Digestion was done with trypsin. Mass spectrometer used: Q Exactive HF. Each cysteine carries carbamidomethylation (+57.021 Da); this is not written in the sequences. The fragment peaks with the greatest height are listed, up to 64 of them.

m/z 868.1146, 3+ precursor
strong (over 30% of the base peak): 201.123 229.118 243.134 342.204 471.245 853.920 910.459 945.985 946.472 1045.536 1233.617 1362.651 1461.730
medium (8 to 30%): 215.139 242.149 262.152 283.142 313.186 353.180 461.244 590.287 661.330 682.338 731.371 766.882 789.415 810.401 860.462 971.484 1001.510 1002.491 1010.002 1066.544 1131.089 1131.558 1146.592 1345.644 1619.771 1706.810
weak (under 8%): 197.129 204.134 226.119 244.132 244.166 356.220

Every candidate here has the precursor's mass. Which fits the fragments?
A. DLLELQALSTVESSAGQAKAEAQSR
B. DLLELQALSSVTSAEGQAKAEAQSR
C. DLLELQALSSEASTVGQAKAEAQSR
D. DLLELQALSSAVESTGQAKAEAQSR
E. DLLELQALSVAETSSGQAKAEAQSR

Answer: D, DLLELQALSSAVESTGQAKAEAQSR. A count of matched b and y ions gives 19 for A, 20 for B, 20 for C, 25 for D and 19 for E.

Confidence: 99%
Explained peaks:
y2: 262.152
y4: 461.244
y5: 590.287
y6: 661.330
y7: 789.415
y8: 860.462
y10: 1045.536
y11: 1146.592
y12: 1233.617
y13: 1362.651
y14: 1461.730
y14²⁺: 731.371
y15²⁺: 766.882
y16: 1619.771
y16²⁺: 810.401
y17: 1706.810
y17²⁺: 853.920
y18²⁺: 910.459
y19²⁺: 945.985
y20²⁺: 1010.002
y21²⁺: 1066.544
y22²⁺: 1131.089
b2: 229.118
b3: 342.204
b4: 471.245
y9-NH3: 971.484
y13-NH3: 1345.644
y20-NH3²⁺: 1001.510
a2: 201.123
int LE-CO: 215.139
int LQ: 242.149
int LE: 243.134
int LQA: 313.186
int LLE: 356.220